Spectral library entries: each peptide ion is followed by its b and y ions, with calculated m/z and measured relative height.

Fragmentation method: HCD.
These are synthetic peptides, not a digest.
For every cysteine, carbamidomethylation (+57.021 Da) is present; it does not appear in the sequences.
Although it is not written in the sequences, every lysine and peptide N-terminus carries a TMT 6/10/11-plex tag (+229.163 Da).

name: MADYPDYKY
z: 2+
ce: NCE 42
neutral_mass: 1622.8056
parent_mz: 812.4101
m_z:361.2107 y:250 ion:b1
m_z:432.2478 y:140 ion:b2
m_z:539.3391 y:190 ion:y2
m_z:547.2748 y:999 ion:b3
m_z:702.4024 y:210 ion:y3
m_z:710.3381 y:110 ion:b4
m_z:807.3909 y:10 ion:b5
m_z:817.4293 y:30 ion:y4
m_z:914.4821 y:120 ion:y5
m_z:922.4178 y:120 ion:b6
m_z:1077.5454 y:40 ion:y6
m_z:1085.4811 y:10 ion:b7
m_z:1263.6095 y:10 ion:y8
$$$$

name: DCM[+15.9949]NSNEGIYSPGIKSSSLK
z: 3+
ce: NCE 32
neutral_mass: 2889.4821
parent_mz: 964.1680
m_z:345.1971 y:190 ion:b1
m_z:376.2757 y:270 ion:y1
m_z:489.3598 y:40 ion:y2
m_z:505.2278 y:70 ion:b2
m_z:554.3605 y:140 ion:y6 2+
m_z:576.3918 y:80 ion:y3
m_z:610.9026 y:40 ion:y7 2+
m_z:652.2632 y:50 ion:b3
m_z:663.4238 y:100 ion:y4
m_z:687.9397 y:999 ion:y9 2+
m_z:731.4557 y:490 ion:y10 2+
m_z:750.4559 y:250 ion:y5
m_z:766.3062 y:40 ion:b4
m_z:812.9874 y:330 ion:y11 2+
m_z:853.3381 y:70 ion:b5
m_z:869.5294 y:40 ion:y12 2+
m_z:898.0401 y:270 ion:y13 2+
m_z:962.5614 y:60 ion:y14 2+
m_z:967.3811 y:50 ion:b6
m_z:1019.5829 y:50 ion:y15 2+
m_z:1071.0240 y:50 ion:b15 2+
m_z:1096.4237 y:90 ion:b7
m_z:1107.7137 y:120 ion:y6
m_z:1114.5400 y:40 ion:b16 2+
m_z:1120.1204 y:50 ion:y17 2+
m_z:1153.4452 y:100 ion:b8
m_z:1266.5292 y:80 ion:b9
m_z:1277.8193 y:40 ion:y8
m_z:1374.8721 y:180 ion:y9
m_z:1461.9041 y:60 ion:y10
m_z:1516.6245 y:40 ion:b11
$$$$

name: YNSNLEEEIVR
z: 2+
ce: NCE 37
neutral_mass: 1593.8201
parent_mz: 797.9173
m_z:175.1190 y:999 ion:y1
m_z:274.1874 y:140 ion:y2
m_z:387.2714 y:340 ion:y3
m_z:393.2336 y:380 ion:b1
m_z:507.2765 y:250 ion:b2
m_z:516.3140 y:340 ion:y4
m_z:594.3085 y:180 ion:b3
m_z:645.3566 y:370 ion:y5
m_z:708.3514 y:649 ion:b4
m_z:774.3992 y:120 ion:y6
m_z:821.4355 y:420 ion:b5
m_z:887.4833 y:160 ion:y7
m_z:950.4781 y:440 ion:b6
m_z:1001.5262 y:120 ion:y8
m_z:1079.5206 y:430 ion:b7
m_z:1088.5582 y:240 ion:y9
m_z:1202.6012 y:430 ion:y10
m_z:1208.5632 y:669 ion:b8
m_z:1321.6473 y:140 ion:b9
$$$$

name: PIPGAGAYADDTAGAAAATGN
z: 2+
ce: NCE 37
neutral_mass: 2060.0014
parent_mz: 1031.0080
m_z:133.0608 y:140 ion:y1
m_z:190.0822 y:100 ion:y2
m_z:291.1299 y:130 ion:y3
m_z:327.2230 y:20 ion:b1
m_z:362.1670 y:40 ion:y4
m_z:433.2041 y:20 ion:y5
m_z:440.3070 y:999 ion:b2
m_z:504.2412 y:10 ion:y6
m_z:594.3813 y:50 ion:b4
m_z:665.4184 y:140 ion:b5
m_z:722.4398 y:130 ion:b6
m_z:793.4769 y:519 ion:b7
m_z:956.5403 y:270 ion:b8
m_z:1027.5774 y:180 ion:b9
m_z:1142.6044 y:100 ion:b10
m_z:1257.6312 y:100 ion:b11
m_z:1358.6790 y:30 ion:b12
m_z:1429.7161 y:20 ion:b13
m_z:1486.7375 y:20 ion:b14
m_z:1557.7747 y:30 ion:b15
m_z:1628.8118 y:10 ion:b16
$$$$

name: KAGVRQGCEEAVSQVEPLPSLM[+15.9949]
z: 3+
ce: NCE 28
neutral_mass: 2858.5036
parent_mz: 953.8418
m_z:166.0532 y:100 ion:y1
m_z:279.1373 y:160 ion:y2
m_z:366.1693 y:30 ion:y3
m_z:463.2221 y:999 ion:y4
m_z:576.3062 y:20 ion:y5
m_z:587.4281 y:20 ion:b1
m_z:673.3589 y:190 ion:y6
m_z:722.9084 y:10 ion:b9 2+
m_z:787.4297 y:40 ion:b10 2+
m_z:802.4015 y:30 ion:y7
m_z:822.9482 y:50 ion:b11 2+
m_z:872.4824 y:120 ion:b12 2+
m_z:915.9985 y:40 ion:b13 2+
m_z:980.0278 y:170 ion:b14 2+
m_z:1029.5620 y:190 ion:b15 2+
m_z:1094.0833 y:609 ion:b16 2+
m_z:1142.6096 y:120 ion:b17 2+
m_z:1199.1516 y:509 ion:b18 2+
m_z:1291.1941 y:30 ion:b20 2+
m_z:1347.7361 y:10 ion:b21 2+
$$$$

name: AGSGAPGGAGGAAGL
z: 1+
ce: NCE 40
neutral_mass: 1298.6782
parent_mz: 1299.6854
m_z:132.1019 y:20 ion:y1
m_z:189.1234 y:30 ion:y2
m_z:260.1605 y:20 ion:y3
m_z:301.2073 y:310 ion:b1
m_z:358.2288 y:240 ion:b2
m_z:445.2608 y:440 ion:b3
m_z:502.2823 y:999 ion:b4
m_z:573.3194 y:480 ion:b5
m_z:670.3721 y:20 ion:b6
m_z:727.3936 y:110 ion:b7
m_z:784.4151 y:100 ion:b8
m_z:855.4522 y:30 ion:b9
m_z:912.4736 y:30 ion:b10
m_z:969.4951 y:50 ion:b11
m_z:1040.5322 y:10 ion:b12
$$$$

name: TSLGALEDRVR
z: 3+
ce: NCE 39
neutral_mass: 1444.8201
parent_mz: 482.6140
m_z:175.1190 y:559 ion:y1
m_z:215.6479 y:999 ion:y3 2+
m_z:273.1613 y:889 ion:y4 2+
m_z:274.1874 y:180 ion:y2
m_z:331.2179 y:120 ion:b1
m_z:337.6826 y:40 ion:y5 2+
m_z:394.2247 y:80 ion:y6 2+
m_z:418.2499 y:370 ion:b2
m_z:429.7432 y:50 ion:y7 2+
m_z:430.2885 y:130 ion:y3
m_z:458.2540 y:90 ion:y8 2+
m_z:514.7960 y:60 ion:y9 2+
m_z:531.3340 y:120 ion:b3
m_z:545.3154 y:40 ion:y4
m_z:558.3120 y:140 ion:y10 2+
m_z:586.8273 y:190 ion:b9 2+
m_z:588.3555 y:490 ion:b4
m_z:636.3615 y:60 ion:b10 2+
m_z:659.3926 y:390 ion:b5
m_z:674.3580 y:30 ion:y5
m_z:772.4766 y:60 ion:b6
m_z:787.4421 y:10 ion:y6
m_z:901.5192 y:40 ion:b7
m_z:915.5007 y:30 ion:y8
m_z:1016.5461 y:50 ion:b8
$$$$

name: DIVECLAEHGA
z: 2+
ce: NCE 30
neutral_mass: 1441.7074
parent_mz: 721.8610
m_z:147.0764 y:10 ion:y2
m_z:284.1353 y:999 ion:y3
m_z:345.1971 y:160 ion:b1
m_z:413.1779 y:180 ion:y4
m_z:458.2812 y:150 ion:b2
m_z:484.2150 y:110 ion:y5
m_z:557.3496 y:200 ion:b3
m_z:597.2991 y:30 ion:y6
m_z:648.8264 y:669 ion:b9 2+
m_z:677.3372 y:390 ion:b10 2+
m_z:686.3922 y:270 ion:b4
m_z:757.3298 y:40 ion:y7
m_z:846.4229 y:340 ion:b5
m_z:886.3723 y:20 ion:y8
m_z:959.5070 y:240 ion:b6
m_z:985.4407 y:20 ion:y9
m_z:1030.5441 y:390 ion:b7
m_z:1098.5248 y:10 ion:y10
m_z:1159.5867 y:649 ion:b8
$$$$

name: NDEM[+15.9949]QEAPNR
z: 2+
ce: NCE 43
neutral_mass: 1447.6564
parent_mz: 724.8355
m_z:175.1190 y:579 ion:y1
m_z:289.1619 y:40 ion:y2
m_z:344.2131 y:310 ion:b1
m_z:386.2146 y:340 ion:y3
m_z:457.2518 y:909 ion:y4
m_z:459.2401 y:999 ion:b2
m_z:586.2944 y:90 ion:y5
m_z:588.2827 y:529 ion:b3
m_z:714.3529 y:160 ion:y6
m_z:735.3181 y:40 ion:b4
m_z:863.3766 y:30 ion:b5
m_z:992.4193 y:40 ion:b6
$$$$

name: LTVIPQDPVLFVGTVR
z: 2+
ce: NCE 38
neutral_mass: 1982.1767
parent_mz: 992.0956
m_z:175.1190 y:100 ion:y1
m_z:274.1874 y:20 ion:y2
m_z:343.2543 y:270 ion:b1
m_z:432.2565 y:40 ion:y4
m_z:444.3019 y:480 ion:b2
m_z:531.3250 y:70 ion:y5
m_z:543.3704 y:779 ion:b3
m_z:656.4544 y:539 ion:b4
m_z:678.3933 y:30 ion:y6
m_z:770.4483 y:10 ion:y14 2+
m_z:791.4774 y:30 ion:y7
m_z:881.5658 y:20 ion:b6
m_z:987.5986 y:999 ion:y9
m_z:996.5927 y:130 ion:b7
m_z:1102.6255 y:30 ion:y10
m_z:1192.7139 y:10 ion:b9
m_z:1230.6841 y:10 ion:y11
m_z:1327.7368 y:310 ion:y12
m_z:1440.8209 y:40 ion:y13
m_z:1539.8893 y:20 ion:y14
m_z:1640.9370 y:20 ion:y15
$$$$